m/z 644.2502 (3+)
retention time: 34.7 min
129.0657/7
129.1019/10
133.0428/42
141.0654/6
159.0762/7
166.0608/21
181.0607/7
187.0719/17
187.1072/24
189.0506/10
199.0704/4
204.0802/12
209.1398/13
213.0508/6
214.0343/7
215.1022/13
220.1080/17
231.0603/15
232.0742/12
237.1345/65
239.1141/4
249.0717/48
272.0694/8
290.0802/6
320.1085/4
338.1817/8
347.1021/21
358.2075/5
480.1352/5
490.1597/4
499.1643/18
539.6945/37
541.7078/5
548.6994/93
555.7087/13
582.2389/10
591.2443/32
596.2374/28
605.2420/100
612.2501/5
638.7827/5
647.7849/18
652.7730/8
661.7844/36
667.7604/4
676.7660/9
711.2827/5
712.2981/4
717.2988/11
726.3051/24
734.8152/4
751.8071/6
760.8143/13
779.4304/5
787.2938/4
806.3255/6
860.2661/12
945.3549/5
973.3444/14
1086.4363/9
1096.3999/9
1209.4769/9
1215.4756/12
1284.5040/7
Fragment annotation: b10^2 (605.2420) | b9^2 (548.6994) | b2 (237.1345) | y2 (249.0717) | imm(C(cam)) (133.0428) | b9-H2O^2 (539.6945) | b11^2 (661.7844) | b10-H2O^2 (596.2374) | b12^2 (726.3051) | int(C[+57.0215]AD) (347.1021) | int(AD) (187.0719) | y2-H2O (231.0603) | a2 (209.1398) | int(C[+57.0215]A) (232.0742) | int(C[+57.0215]A-CO) (204.0802) | b12-H2O^2 (717.2988) | b9 (1096.3999) | b10 (1209.4769) | b11-H2O^2 (652.7730) | int(EC[+57.0215]-H2O) (272.0694) | b3 (338.1817) | int(AD-CO) (159.0762) | int(EC[+57.0215]) (290.0802) | b13^2 (806.3255) | y4 (480.1352) | int(HT) (239.1141) | y3 (320.1085)
Possible sequences:
1) VHTEC[+57.0215]C[+57.0215]HGDLLEC[+57.0215]ADD, confident, 99%
Monoisotopic mass: 1929.7291 Da
Backbone bonds with an ion: 8 of 15
Protein: Albumin (ALB, P02768)
Residues: 265-280
Organism: Homo sapiens
Measured neutral mass: 1929.729 Da
Specificity: one end was not made by the enzyme
Residues whose order the peaks leave open: V1-H2, E4-D9

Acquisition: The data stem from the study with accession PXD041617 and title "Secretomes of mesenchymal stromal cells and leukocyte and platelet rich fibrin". Organism(s): Homo sapiens. Experimental condition: material: L-PRF conditioned medium; extract: conditioned medium, 3 kDa ultrafiltration. Digested with trypsin. Measured on LTQ Orbitrap Elite (HCD).